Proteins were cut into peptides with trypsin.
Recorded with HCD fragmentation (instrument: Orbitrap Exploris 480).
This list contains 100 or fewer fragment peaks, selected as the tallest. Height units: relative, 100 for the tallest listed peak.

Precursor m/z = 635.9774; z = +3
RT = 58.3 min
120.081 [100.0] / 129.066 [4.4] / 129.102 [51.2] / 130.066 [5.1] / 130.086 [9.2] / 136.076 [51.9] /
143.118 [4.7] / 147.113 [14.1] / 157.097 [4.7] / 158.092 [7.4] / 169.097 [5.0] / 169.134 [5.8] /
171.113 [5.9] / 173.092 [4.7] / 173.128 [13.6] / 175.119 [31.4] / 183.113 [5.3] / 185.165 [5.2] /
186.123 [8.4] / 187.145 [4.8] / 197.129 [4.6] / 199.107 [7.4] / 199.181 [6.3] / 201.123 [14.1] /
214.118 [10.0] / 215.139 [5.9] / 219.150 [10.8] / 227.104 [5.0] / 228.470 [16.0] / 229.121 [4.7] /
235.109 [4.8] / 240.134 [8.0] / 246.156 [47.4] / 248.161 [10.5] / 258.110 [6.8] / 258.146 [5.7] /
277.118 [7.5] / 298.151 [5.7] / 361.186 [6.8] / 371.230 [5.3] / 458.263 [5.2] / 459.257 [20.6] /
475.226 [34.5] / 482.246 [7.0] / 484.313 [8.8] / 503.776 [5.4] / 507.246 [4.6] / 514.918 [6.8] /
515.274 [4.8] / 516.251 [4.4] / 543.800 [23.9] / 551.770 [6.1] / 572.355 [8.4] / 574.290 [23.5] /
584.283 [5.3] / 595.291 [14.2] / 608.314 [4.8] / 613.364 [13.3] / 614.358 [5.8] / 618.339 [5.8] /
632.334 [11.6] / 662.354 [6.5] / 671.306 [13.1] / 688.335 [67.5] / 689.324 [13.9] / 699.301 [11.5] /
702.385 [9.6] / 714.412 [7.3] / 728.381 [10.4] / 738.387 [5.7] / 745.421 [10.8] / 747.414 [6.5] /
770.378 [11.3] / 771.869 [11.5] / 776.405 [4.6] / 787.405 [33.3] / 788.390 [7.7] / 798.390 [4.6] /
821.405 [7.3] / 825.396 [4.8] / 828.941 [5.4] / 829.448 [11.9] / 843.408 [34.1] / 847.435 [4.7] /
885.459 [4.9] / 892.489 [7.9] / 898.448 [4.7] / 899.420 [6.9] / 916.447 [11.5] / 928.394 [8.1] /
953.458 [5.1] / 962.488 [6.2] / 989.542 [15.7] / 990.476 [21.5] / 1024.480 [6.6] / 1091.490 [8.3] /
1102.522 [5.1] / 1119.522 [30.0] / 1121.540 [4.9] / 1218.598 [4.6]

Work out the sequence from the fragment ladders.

The uncharged mass of the precursor at m/z 635.9774 (3+) is 1904.910 Da.

Stepping through the y ions from the C-terminus, beginning from water plus a proton (19.018):
y1 175.119: +156.101 = R
y2 246.156: +71.037 = A
y3 361.186: +115.030 = D
y4 475.226: +114.040 = N
y5 574.290: +99.064 = V
y6 688.335: +114.045 = N
y7 787.405: +99.070 = V
y8 916.447: +129.042 = E
Remaining mass between the last y ion and MH+: 989.47 = a gap (residues unknown)

b series, reading in from the N-terminus, initial value a proton (1.007):
b2 258.146: +257.139 = a gap (could be E + K, or R + T, in either order)
b3 371.230: +113.084 = L/I
b4 484.313: +113.083 = L/I
b6 728.381: +244.068 = a gap (could be D + E, in either order)
b7 843.408: +115.027 = D
b8 990.476: +147.068 = F
b9 1119.522: +129.046 = E
b10 1218.598: +99.076 = V

Putting the steps together: [257.139 Da]LL[244.068 Da]DFEVNVNDAR. This is not a full sequence. L is written for L/I.

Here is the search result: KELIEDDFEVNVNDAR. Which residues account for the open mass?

The gap of 257.139 is KE, calculated 257.138.
The gap of 244.068 is ED, calculated 244.070.
Peptide mass: 1904.912 Da (calculated).

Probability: 0.99
Assigned peaks: imm. F 120.08 | y1-NH3 158.09 | y1 175.12 | int. VN-CO 186.12 | int. VN 214.12 | b2-H2O 240.13 | y2 246.16 | b2 258.15 | int. FE 277.12 | y3 361.19 | b3 371.23 | y4 475.23 | b4 484.31 | y5 574.29 | y6-NH3 671.31 | y6 688.34 | b6 728.38 | y7-NH3 770.38 | y7 787.41 | b7-H2O 825.40 | b7 843.41 | y8-H2O 898.45 | y8-NH3 899.42 | y8 916.45 | prec(2+) 953.46 | a8 962.49 | b8 990.48 | b9 1119.52 | b10 1218.60